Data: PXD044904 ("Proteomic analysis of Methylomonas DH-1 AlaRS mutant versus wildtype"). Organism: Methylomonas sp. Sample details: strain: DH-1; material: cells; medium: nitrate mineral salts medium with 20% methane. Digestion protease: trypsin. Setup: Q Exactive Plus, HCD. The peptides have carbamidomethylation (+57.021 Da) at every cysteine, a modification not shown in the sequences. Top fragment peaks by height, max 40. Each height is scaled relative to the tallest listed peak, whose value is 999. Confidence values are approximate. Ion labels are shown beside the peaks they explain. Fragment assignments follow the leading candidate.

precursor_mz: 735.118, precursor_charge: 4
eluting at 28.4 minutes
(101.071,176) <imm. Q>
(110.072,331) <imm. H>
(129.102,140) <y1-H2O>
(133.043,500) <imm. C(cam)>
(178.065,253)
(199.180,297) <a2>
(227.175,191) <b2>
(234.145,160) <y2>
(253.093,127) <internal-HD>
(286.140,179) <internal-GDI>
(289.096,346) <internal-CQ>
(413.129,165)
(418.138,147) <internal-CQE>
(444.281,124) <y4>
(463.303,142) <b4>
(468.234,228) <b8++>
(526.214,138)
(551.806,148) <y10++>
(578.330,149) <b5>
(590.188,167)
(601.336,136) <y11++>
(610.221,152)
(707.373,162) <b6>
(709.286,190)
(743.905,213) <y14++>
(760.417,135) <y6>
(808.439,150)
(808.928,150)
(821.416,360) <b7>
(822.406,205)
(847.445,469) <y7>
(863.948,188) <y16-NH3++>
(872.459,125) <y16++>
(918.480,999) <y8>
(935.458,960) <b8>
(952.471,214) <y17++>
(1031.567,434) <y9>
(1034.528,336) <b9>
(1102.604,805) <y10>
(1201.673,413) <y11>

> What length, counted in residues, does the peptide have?
The peptide has 26 residues.

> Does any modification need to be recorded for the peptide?
No, none to report.

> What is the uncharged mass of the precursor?
Applying (m/z − 1.00728) × 4 yields 2936.443 Da.

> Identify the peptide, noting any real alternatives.
LLVHDENNVCQEGDIVAIASCRPISK (very strong)

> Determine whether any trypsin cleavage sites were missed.
No.

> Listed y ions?
y2, y4, y6, y7, y8, y9, y10, y11, y14, y16 and y17.